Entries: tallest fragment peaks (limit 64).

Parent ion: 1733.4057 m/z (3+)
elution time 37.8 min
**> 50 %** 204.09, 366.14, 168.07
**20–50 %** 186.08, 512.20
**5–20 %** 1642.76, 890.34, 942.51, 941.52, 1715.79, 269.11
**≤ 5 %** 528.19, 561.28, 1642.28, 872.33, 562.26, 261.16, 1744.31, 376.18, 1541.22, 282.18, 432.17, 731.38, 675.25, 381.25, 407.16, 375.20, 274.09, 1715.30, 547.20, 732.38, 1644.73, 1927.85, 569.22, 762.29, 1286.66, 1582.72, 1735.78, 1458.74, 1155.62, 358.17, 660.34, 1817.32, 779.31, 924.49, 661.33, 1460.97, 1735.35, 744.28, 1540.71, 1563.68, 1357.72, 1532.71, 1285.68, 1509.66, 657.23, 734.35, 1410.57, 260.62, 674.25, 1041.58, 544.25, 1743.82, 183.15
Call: no reliable match
Precursor neutral mass: 5197.195 Da

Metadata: Enzyme: trypsin. Method used for fragmentation: HCD.